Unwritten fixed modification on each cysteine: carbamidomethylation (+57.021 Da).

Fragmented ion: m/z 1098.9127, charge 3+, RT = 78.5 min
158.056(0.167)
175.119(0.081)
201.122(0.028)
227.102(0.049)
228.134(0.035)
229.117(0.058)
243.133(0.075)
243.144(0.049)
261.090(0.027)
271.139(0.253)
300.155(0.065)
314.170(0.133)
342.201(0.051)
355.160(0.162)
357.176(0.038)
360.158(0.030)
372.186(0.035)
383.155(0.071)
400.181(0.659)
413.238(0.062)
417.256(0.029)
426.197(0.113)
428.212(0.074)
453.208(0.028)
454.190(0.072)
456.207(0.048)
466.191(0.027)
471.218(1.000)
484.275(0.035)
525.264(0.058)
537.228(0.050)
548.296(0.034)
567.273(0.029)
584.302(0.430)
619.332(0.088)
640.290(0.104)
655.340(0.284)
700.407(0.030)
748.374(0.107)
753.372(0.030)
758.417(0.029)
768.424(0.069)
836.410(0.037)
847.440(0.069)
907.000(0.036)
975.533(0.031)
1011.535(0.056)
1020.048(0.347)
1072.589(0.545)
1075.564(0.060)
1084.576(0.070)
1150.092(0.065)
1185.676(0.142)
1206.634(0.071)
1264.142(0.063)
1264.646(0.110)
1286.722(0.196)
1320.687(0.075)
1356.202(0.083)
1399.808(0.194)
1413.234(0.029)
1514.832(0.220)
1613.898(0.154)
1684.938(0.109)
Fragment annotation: 175.119 = y1+ +R | 417.256 = y3+ +NK | 548.296 = y4+ +M | 619.332 = y5+ +A | 748.374 = y6+ +E | 847.440 = y7+ +V | 975.533 = y8+ +K | 1072.589 = y9+ +P | 1185.676 = y10+ +L | 1286.722 = y11+ +T | 1399.808 = y12+ +L | 700.407 = y12++ | 1514.832 = y13+ +D | 1613.898 = y14+ +V | 1684.938 = y15+ +A | 907.000 = y16++ +Q | 1020.048 = y18++ +PE | 1084.576 = y19++ +E | 1150.092 = y20++ +M | 1206.634 = y21++ +L | 1264.142 = y22++ +D | 1320.687 = y23++ +L | 1356.202 = y24++ +A | 158.056 = b1+ +[+43.0058]-N | 271.139 = b2+ +L | 400.181 = b3+ +E | 471.218 = b4+ +A | 584.302 = b5+ +L | 655.340 = b6+ +A | 768.424 = b7+ +L | 1011.535 = y18-NH3++ | 1075.564 = y19-H2O++ | 383.155 = b3-NH3+ | 453.208 = b4-H2O+ | 454.190 = b4-NH3+ | 567.273 = b5-NH3+ | 243.144 = a2+ | 372.186 = a3+ | 201.122 = internal LD-CO | 227.102 = internal EP | 229.117 = internal LD | 243.133 = internal LE | 261.090 = internal ME | 300.155 = internal ALD | 314.170 = internal LEA | 342.201 = internal LDL | 355.160 = internal PEQ | 360.158 = internal DLM | 413.238 = internal LALD | 426.197 = internal PEQA | 428.212 = internal EQAV | 525.264 = internal PEQAV | 640.290 = internal PEQAVD | 1264.646 = y22++ iso1
Proposed peptide: [+43.0058]-NLEALALDLMEPEQAVDLTLPKVEAMNKR
Confidence in the match: 0.99
Mods: carbamylation on the N-terminus | Precursor mass error: +5.0 ppm | Matched intensity: 95% | Protein: X-ray repair cross-complementing protein 6 (XRCC6, P12956) | Precursor neutral mass: 3293.716 Da

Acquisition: Organism: Homo sapiens. Experimental condition: clinical group: histologically normal; time: fetal; material: testis; extract: basic reversed-phase peptide fractionation; method: basic reversed-phase fractionation, LTQ Orbitrap Elite; fraction: 26. Digestion was done with trypsin. Fragmentation type: HCD.